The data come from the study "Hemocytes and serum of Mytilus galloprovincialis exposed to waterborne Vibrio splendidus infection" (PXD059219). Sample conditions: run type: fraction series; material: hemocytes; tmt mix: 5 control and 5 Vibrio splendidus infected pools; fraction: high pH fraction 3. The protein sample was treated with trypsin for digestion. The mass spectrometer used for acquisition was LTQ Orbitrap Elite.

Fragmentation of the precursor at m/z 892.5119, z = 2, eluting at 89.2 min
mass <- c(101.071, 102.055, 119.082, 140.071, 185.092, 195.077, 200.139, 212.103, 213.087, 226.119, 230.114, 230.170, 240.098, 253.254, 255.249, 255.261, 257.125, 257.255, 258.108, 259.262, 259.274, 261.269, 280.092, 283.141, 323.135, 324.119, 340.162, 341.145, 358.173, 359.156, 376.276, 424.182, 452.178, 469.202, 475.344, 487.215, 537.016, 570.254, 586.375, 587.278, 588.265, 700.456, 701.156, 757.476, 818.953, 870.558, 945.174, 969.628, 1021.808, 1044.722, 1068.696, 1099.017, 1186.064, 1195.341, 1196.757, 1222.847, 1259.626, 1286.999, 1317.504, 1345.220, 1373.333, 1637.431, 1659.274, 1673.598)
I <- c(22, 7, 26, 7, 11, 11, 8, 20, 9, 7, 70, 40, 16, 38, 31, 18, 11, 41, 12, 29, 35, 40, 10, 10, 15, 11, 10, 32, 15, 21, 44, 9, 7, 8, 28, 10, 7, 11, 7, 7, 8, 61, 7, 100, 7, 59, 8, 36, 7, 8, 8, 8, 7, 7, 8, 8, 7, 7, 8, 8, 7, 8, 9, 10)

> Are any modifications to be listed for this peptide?
Yes, as follows: a TMT 6/10/11-plex tag on K14.

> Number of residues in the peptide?
Residues: 14.

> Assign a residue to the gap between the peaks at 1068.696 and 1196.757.
The gap equals 128.061 and corresponds to glutamine (Q), which has a residue mass of 128.059.

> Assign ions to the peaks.
376.276 y1, 475.344 y2, 700.456 y4, 757.476 y5, 870.558 y6, 969.628 y7, 1068.696 y8, 1196.757 y9, 230.114 b2, 358.173 b3, 588.265 b5, 586.375 y3-NH3, 212.103 b2-H2O, 213.087 b2-NH3, 340.162 b3-H2O, 341.145 b3-NH3, 570.254 b5-H2O, 226.119 int(PQ), 240.098 int(EQ-H2O), 257.125 int(QQ), 258.108 int(EQ), 283.141 int(GPQ), 359.156 int(QTE), 487.215 int(QQTE), 101.071 imm. Q, 102.055 imm. E, 230.170 intact tag

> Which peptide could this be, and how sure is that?
  TQQTEQVVLGPQVK(+229.16) (95%)
  TQQETQVVLGPQVK(+229.16) (5%)
These differ by one swap of neighbours.